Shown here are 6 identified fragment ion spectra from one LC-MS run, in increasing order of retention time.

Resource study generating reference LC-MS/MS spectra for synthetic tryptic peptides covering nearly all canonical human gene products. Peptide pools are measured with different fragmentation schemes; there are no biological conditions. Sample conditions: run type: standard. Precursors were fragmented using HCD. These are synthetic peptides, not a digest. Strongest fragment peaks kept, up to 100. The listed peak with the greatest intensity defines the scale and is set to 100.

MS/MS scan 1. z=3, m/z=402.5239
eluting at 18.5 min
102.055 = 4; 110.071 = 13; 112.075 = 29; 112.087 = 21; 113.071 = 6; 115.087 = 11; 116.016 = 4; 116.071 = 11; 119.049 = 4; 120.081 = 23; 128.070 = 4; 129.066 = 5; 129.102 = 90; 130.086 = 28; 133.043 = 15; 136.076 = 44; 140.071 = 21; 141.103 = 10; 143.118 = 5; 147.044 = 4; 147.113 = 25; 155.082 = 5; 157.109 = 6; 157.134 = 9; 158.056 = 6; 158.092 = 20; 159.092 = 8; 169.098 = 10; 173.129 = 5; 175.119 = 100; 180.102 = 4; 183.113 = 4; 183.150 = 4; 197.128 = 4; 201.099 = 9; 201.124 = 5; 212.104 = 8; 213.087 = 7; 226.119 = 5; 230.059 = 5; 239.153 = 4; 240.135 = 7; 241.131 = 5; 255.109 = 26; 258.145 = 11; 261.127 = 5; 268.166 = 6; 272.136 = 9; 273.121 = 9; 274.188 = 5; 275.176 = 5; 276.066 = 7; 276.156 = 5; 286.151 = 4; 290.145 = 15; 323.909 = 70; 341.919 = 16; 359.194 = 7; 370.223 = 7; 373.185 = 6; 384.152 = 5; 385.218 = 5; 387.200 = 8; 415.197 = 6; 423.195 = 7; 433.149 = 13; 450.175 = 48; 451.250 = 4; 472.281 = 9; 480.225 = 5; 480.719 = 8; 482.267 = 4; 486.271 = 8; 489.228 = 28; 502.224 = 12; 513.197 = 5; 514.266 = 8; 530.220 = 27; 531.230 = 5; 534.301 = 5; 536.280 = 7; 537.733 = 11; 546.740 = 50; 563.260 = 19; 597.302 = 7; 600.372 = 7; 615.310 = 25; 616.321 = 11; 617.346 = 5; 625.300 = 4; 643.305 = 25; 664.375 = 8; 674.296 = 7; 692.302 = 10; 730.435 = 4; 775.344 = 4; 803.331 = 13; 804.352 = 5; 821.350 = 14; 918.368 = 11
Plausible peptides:
1. IDREELC[Carbamidomethyl]DR - 0.99
PTMs: carbamidomethylation on C7; Measured neutral mass: 1204.550 Da; Order not shown by the fragments: none
Interpreted peaks: {"y1": 175.12, "y8^2+": 546.74, "y3": 450.18, "y7^2+": 489.23, "int DREE": 530.22, "a5": 615.31, "b5": 643.31, "Imm-R-NH3": 112.09, "y1-NH3": 158.09, "y4": 563.26, "Imm-C(cam)": 133.04, "y2": 290.15, "y6": 821.35, "y3-NH3": 433.15, "y6-H2O": 803.33, "y8-H2O^2+": 537.73, "y5": 692.30, "y2-H2O": 272.14, "y2-NH3": 273.12, "y7-NH3^2+": 480.72, "b4": 514.27, "a4": 486.27, "y5-H2O": 674.30, "y1-H2O": 157.11, "y7-H2O^2+": 480.23, "a2": 201.12, "b3": 385.22, "Imm-E": 102.06, "b5-H2O": 625.30}

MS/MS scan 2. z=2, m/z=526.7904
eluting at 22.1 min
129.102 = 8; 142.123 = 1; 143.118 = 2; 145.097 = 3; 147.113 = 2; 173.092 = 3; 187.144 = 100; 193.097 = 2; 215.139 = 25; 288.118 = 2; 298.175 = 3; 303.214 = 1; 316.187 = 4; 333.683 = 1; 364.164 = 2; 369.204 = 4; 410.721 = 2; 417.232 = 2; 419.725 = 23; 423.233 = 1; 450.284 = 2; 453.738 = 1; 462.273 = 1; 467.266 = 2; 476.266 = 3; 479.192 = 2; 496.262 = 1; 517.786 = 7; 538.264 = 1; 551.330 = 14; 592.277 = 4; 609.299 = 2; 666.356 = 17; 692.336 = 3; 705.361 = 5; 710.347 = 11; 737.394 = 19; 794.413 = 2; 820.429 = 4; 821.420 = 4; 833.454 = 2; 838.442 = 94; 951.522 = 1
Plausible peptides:
1. TITADTFRK - 0.99
PTMs: none; Measured neutral mass: 1051.566 Da; Order not shown by the fragments: none
Interpreted peaks: {"a2": 187.14, "y7": 838.44, "b2": 215.14, "y7^2+": 419.73, "y6": 737.39, "y5": 666.36, "y4": 551.33, "y1-H2O": 129.10, "prec-H2O^2+": 517.79, "y7-H2O": 820.43, "b3": 316.19, "y6^2+": 369.20, "y7-NH3": 821.42, "y8^2+": 476.27, "int TA": 173.09, "int TA-CO": 145.10, "b3-H2O": 298.18, "y7-H2O^2+": 410.72, "int TAD": 288.12, "y1": 147.11, "y3": 450.28, "y8-H2O^2+": 467.27, "y5^2+": 333.68, "y8": 951.52, "y2": 303.21, "b8^2+": 453.74}

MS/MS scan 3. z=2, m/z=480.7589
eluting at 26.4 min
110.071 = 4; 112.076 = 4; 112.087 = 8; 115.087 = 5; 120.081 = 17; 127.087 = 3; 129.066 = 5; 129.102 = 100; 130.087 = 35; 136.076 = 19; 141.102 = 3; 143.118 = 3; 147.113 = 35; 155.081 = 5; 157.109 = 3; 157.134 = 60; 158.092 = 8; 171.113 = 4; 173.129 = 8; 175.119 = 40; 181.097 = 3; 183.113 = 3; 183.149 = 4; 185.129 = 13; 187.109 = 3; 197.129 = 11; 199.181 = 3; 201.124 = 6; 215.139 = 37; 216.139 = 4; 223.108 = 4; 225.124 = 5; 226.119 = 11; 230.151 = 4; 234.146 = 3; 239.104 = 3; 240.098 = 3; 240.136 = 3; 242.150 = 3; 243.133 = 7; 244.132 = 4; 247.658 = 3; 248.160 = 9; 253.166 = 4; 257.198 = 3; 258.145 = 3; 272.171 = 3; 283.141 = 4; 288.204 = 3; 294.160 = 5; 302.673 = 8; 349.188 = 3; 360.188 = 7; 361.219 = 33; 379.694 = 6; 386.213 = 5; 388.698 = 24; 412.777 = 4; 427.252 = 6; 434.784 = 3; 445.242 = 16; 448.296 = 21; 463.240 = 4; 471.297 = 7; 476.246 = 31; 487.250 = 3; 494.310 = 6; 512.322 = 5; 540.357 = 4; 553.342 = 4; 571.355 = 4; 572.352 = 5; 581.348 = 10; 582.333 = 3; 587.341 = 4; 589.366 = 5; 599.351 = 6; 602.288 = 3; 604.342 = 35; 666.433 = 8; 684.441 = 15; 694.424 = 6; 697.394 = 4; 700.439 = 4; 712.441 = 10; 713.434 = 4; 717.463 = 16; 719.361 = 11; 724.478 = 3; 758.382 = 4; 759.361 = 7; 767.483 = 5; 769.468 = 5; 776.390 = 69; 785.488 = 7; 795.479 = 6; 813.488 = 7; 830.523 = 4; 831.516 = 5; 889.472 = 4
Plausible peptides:
1. ALGDKDSVR - 0.99
PTMs: none; Measured neutral mass: 959.503 Da; Order not shown by the fragments: S7-V8
Interpreted peaks: {"y7": 776.39, "a2": 157.13, "y1": 175.12, "y5": 604.34, "y3": 361.22, "y4": 476.25, "y7^2+": 388.70, "y8^2+": 445.24, "b2": 185.13, "y6": 719.36, "y1-NH3": 158.09, "y5^2+": 302.67, "Imm-R-NH3": 112.09, "y7-NH3": 759.36, "y6^2+": 360.19, "y7-H2O^2+": 379.69, "y5-NH3^2+": 294.16, "y7-H2O": 758.38, "y8": 889.47, "y1-H2O": 157.11, "b3": 242.15}

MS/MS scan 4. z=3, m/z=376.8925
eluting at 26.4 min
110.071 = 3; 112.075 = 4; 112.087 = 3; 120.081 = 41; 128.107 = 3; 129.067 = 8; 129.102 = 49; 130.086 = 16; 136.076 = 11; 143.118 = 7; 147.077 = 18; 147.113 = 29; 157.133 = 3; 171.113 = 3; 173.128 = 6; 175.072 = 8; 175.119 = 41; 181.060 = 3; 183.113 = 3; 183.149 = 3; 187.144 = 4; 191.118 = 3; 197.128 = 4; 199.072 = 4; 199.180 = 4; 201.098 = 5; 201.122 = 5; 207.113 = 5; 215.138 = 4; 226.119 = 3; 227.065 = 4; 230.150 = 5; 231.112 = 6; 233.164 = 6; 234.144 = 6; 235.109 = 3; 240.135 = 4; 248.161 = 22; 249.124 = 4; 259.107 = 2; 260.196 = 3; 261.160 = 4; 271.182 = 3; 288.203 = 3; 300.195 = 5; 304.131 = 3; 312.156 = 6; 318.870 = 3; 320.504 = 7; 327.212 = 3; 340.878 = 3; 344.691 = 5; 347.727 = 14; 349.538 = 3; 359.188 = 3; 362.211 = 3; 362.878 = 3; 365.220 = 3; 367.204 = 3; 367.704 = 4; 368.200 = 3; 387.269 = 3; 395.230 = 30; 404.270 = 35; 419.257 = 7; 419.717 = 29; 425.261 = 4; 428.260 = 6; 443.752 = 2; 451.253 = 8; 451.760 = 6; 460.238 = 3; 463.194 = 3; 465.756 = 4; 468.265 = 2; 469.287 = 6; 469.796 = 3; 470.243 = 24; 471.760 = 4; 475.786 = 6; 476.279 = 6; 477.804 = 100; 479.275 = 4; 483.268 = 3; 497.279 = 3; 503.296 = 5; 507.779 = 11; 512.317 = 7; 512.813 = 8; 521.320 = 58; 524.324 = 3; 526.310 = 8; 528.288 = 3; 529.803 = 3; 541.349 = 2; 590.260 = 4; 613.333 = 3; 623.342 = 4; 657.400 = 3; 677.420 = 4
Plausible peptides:
1. SSFLIRHLR - 0.99
PTMs: none; Measured neutral mass: 1127.656 Da; Order not shown by the fragments: I5-R6
Interpreted peaks: {"y7^2+": 477.80, "y8^2+": 521.32, "y1": 175.12, "Imm-F": 120.08, "y6^2+": 404.27, "a2": 147.08, "y5^2+": 347.73, "b2": 175.07, "y8-H2O^2+": 512.32, "y7-NH3^2+": 469.29, "int FL-CO": 233.16, "int SF-CO": 207.11, "y3": 425.26, "y5-NH3": 677.42, "int FL": 261.16, "Imm-H": 110.07, "Imm-R-NH3": 112.09, "b3-H2O": 304.13, "y7^3+": 318.87, "int SF": 235.11, "y2": 288.20}

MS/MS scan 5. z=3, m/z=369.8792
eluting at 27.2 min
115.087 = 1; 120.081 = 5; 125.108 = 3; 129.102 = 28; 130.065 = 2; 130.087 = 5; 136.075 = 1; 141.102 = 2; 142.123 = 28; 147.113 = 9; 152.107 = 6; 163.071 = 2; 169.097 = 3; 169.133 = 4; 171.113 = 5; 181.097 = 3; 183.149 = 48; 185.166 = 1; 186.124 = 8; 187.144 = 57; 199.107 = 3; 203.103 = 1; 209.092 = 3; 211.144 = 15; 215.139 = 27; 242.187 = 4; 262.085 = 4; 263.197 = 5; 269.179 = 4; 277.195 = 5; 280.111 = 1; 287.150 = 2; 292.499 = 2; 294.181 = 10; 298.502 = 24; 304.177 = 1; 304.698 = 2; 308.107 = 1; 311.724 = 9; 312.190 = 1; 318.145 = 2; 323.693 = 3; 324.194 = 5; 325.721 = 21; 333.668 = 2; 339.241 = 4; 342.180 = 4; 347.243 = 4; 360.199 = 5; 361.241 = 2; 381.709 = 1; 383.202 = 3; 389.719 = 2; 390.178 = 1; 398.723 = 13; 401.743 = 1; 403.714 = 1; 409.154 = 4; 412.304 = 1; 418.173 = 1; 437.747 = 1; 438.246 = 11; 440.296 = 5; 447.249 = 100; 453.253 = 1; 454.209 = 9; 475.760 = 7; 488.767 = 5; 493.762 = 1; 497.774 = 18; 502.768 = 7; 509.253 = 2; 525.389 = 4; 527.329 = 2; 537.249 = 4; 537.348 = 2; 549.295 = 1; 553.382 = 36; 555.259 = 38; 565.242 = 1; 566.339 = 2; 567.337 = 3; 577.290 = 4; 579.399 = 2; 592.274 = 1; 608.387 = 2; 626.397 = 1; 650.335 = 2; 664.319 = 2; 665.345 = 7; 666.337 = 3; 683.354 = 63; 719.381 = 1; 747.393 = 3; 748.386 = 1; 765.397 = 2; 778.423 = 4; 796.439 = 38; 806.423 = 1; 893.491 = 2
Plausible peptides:
1. ITPLKTC[Carbamidomethyl]FK - 0.99
PTMs: carbamidomethylation on C7; Measured neutral mass: 1106.616 Da; Order not shown by the fragments: none
Interpreted peaks: {"y7^2+": 447.25, "y5": 683.35, "a2": 187.14, "int PL-CO": 183.15, "y4": 555.26, "y6": 796.44, "y1-H2O": 129.10, "b2": 215.14, "y7^3+": 298.50, "y8^2+": 497.77, "int PL": 211.14, "y6^2+": 398.72, "y7-H2O^2+": 438.25, "y2": 294.18, "y3": 454.21, "y1": 147.11, "y5-H2O": 665.35, "y8-H2O^2+": 488.77, "y1-NH3": 130.09, "int TP-CO": 171.11, "Imm-F": 120.08, "int LK": 242.19, "y4-H2O": 537.25, "y5^2+": 342.18, "int TC[Carbamidomethyl]": 262.09, "y6-H2O": 778.42, "int TC[Carbamidomethyl]F": 409.15, "int PLK": 339.24, "int TP": 199.11, "int TP-H2O": 181.10, "y6-H2O^2+": 389.72, "y7": 893.49, "y5-NH3^2+": 333.67, "int KTC[Carbamidomethyl]": 390.18, "int C[Carbamidomethyl]F-CO": 280.11, "b3": 312.19, "int C[Carbamidomethyl]F": 308.11}

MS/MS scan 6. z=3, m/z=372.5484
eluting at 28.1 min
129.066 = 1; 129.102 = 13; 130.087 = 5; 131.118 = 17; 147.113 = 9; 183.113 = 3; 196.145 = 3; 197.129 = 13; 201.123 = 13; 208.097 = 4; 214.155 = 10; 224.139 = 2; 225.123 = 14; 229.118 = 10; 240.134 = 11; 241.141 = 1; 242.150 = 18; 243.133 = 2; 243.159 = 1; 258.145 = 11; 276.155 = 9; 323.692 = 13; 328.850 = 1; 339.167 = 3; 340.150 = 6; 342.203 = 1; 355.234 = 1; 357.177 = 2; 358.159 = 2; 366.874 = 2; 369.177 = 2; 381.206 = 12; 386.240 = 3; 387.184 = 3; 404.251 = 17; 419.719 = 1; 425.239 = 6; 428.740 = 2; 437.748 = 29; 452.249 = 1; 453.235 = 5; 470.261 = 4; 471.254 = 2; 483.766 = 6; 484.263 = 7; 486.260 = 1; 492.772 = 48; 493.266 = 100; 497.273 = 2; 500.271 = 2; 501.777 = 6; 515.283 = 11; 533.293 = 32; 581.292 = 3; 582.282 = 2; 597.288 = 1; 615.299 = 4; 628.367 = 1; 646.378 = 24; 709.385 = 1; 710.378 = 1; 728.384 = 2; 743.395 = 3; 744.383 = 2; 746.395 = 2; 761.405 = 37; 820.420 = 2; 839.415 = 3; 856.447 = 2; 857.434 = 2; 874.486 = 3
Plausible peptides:
1. LQLDIEKEK - 0.99
PTMs: none; Measured neutral mass: 1114.623 Da; Order not shown by the fragments: none
Interpreted peaks: {"y8-NH3^2+": 493.27, "y8-H2O^2+": 492.77, "y6": 761.41, "y4": 533.29, "y7^2+": 437.75, "y5": 646.38, "b2": 242.15, "y3": 404.25, "b2-NH3": 225.12, "y5^2+": 323.69, "y1-H2O": 129.10, "int LD-CO": 201.12, "y6^2+": 381.21, "y2-H2O": 258.15, "y4-H2O": 515.28, "a2": 214.16, "int LD": 229.12, "y2": 276.16, "y1": 147.11, "y8^2+": 501.78, "int DIE-H2O": 340.15, "y1-NH3": 130.09, "b4-NH3": 453.24, "b4": 470.26, "y6-H2O": 743.40, "y3-H2O": 386.24, "y7": 874.49, "int IEKE": 500.27, "b2-H2O": 224.14, "y6-NH3": 744.38, "int DIE": 358.16, "int QLD": 357.18, "prec-NH3^3+": 366.87, "y7-H2O^2+": 428.74, "int IE": 243.13, "b4-H2O": 452.25, "y5-H2O": 628.37, "int DIEK": 486.26, "int LDI": 342.20, "b3": 355.23}